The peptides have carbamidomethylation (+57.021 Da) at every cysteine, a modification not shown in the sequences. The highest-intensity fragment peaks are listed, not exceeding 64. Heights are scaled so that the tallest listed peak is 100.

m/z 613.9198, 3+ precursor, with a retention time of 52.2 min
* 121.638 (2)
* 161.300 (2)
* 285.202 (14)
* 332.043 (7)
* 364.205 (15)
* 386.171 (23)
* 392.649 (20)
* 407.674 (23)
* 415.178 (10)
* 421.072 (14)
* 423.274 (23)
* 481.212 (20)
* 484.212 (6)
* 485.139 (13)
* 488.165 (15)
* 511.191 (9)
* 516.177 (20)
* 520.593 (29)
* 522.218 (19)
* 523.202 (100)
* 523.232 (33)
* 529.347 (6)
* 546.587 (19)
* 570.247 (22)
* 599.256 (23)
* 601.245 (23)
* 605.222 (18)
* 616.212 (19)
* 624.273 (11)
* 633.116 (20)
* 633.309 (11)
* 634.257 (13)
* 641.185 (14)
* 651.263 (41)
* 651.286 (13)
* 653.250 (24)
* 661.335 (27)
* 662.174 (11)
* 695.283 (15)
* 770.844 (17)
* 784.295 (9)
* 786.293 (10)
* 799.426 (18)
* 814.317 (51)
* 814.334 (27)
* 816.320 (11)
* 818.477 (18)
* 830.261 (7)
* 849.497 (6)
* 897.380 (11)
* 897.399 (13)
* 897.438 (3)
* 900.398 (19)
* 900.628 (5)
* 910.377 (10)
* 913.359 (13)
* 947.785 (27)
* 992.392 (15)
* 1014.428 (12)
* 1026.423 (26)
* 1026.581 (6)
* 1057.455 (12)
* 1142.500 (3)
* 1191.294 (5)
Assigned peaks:
| m/z | ion |
|---|---|
| 523.202 | y4 |
| 651.263 | y5 +Q |
| 814.334 | y6 +Y |
| 407.674 | y6²⁺ |
| 624.273 | b5 |
| 784.295 | b6 +C |
| 913.359 | b7 +E |
| 1026.423 | b8 +L |
| 910.377 | y7-NH3 |
Best match: EPWNPCELYQGMCR - 0.90
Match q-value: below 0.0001
Precursor neutral mass: 1838.738 Da
Order not fixed by the main ion series: E1-P5, G11-R14

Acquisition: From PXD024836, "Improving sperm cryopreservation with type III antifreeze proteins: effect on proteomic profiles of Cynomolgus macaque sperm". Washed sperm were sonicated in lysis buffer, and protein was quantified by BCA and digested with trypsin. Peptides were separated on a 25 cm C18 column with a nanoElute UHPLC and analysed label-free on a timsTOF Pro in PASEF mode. Recorded for this sample: organism: Macaca fascicularis; material: sperm. The proteins had been digested by trypsin. Data were collected on timsTOF Pro.